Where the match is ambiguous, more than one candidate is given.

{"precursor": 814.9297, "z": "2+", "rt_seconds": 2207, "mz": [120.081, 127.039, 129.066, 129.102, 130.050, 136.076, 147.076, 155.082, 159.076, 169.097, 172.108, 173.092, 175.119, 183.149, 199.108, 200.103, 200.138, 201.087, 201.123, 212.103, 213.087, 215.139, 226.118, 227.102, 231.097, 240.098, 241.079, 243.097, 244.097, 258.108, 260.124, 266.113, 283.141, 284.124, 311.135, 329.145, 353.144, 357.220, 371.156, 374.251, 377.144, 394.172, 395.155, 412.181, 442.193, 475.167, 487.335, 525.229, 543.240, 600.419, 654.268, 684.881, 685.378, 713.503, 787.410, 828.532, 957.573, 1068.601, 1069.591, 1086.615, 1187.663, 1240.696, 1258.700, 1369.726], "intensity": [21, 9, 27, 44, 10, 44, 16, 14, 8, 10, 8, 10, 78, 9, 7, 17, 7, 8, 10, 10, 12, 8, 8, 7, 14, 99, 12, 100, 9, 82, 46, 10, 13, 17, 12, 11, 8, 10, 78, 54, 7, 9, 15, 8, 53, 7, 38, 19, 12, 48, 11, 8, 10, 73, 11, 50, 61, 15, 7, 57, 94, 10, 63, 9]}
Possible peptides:
* (ac)-AEQATEEDILLAKR (prob. 99%)
Mods: acetylation on the N-terminus; Chemical formula: C69H117N19O26; Calculated mass: 1627.8417 Da; Mass error: +1.9 ppm
Annotation: 155.082 (int AT-H2O); 172.108 (int QA-CO); 173.092 (int AT); 175.119 (y1); 200.103 (int QA); 200.138 (int AK); 213.087 (int TE-H2O); 231.097 (int TE); 240.098 (int EQ-H2O); 243.097 (b2); 258.108 (int EQ); 311.135 (int EQA-H2O); 329.145 (int EQA); 353.144 (b3-H2O); 371.156 (b3); 374.251 (y3); 442.193 (b4); 475.167 (int TEED); 487.335 (y4); 525.229 (b5-H2O); 543.240 (b5); 600.419 (y5); 654.268 (b6-H2O); 684.881 (y12-H2O++); 685.378 (y12-H2O++ 13C); 713.503 (y6); 828.532 (y7); 957.573 (y8); 1068.601 (y9-H2O); 1069.591 (y9-NH3); 1086.615 (y9); 1187.663 (y10); 1240.696 (y11-H2O); 1258.700 (y11); 1369.726 (y12-NH3)

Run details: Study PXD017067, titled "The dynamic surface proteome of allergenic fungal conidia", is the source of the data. Sample conditions: organism: Alternaria alternata; material: resting conidia. Proteins were proteolysed with trypsin. Mass spectrometer used: Q Exactive.